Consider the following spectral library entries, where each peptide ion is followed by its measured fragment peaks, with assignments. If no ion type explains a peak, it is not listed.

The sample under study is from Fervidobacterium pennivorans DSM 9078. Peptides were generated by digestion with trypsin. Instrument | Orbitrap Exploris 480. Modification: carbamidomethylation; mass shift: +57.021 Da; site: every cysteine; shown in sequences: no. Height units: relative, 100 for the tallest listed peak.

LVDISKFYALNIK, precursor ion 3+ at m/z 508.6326
'120.081': 49.10 imm(F);
'129.102': 58.74 y(1)-H2O;
'130.086': 12.89 y(1)-NH3;
'136.076': 100.00 imm(Y);
'147.113': 23.47 y(1);
'185.165': 64.11 a(2);
'213.160': 15.59 b(2);
'260.196': 6.58 y(2);
'316.151': 5.11 internal DIS;
'328.188': 3.93 b(3);
'374.238': 6.63 y(3);
'462.232': 3.01 internal YALN;
'487.322': 5.11 y(4);
'495.263': 3.54 internal FYAL;
'498.798': 2.86 y(8)++;
'542.313': 6.18 y(9)++;
'647.362': 3.29 y(11)-H2O++;
'647.863': 4.09 y(11)-NH3++;
'656.364': 9.92 y(11)++;
'705.906': 3.41 y(12)++;
'721.424': 15.16 y(6);
'868.493': 26.42 y(7);
'996.584': 5.83 y(8);
'1083.617': 12.71 y(9)
Est. probability: 99%

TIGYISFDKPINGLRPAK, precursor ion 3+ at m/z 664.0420
'120.081': 8.40 imm(F);
'129.102': 24.74 y(1)-H2O;
'130.086': 2.07 y(1)-NH3;
'136.076': 15.77 imm(Y);
'143.117': 4.46 internal IG-CO;
'147.113': 4.24 y(1);
'169.096': 1.61 internal PA;
'171.112': 2.33 internal IG;
'187.144': 100.00 a(2);
'193.097': 6.34 internal GY-CO;
'197.128': 15.65 b(2)-H2O;
'200.139': 1.82 y(2)-H2O;
'201.123': 4.47 y(2)-NH3;
'207.113': 3.48 internal SF-CO;
'215.139': 20.20 b(2);
'221.092': 7.28 internal GY;
'235.108': 3.71 internal SF;
'244.130': 7.28 internal DK;
'272.161': 10.97 b(3);
'315.204': 2.71 y(3);
'334.176': 5.92 internal IGY;
'350.135': 3.29 internal SFD;
'391.198': 1.96 internal FDK;
'407.228': 5.26 a(4);
'417.215': 1.54 b(4)-H2O;
'421.209': 2.64 internal GYIS;
'435.224': 2.61 b(4);
'463.218': 2.79 internal ISFD;
'471.304': 1.82 y(4);
'483.300': 3.03 y(9)++;
'547.346': 5.78 y(10)++;
'604.859': 2.40 y(11)++;
'641.413': 3.77 y(6);
'678.393': 4.20 y(12)++;
'721.908': 16.76 y(13)++;
'755.455': 6.48 y(7);
'778.452': 11.82 y(14)++;
'859.985': 2.42 y(15)++;
'860.485': 3.85 y(15)++ M+1;
'868.541': 2.03 y(8);
'879.494': 2.94 y(16)-H2O++;
'879.983': 4.11 y(16)-NH3++;
'888.494': 33.37 y(16)++;
'948.560': 3.30 y(9)-NH3;
'965.589': 46.61 y(9);
'1093.685': 7.06 y(10);
'1208.713': 5.84 y(11);
'1442.814': 5.84 y(13)
Est. probability: 99%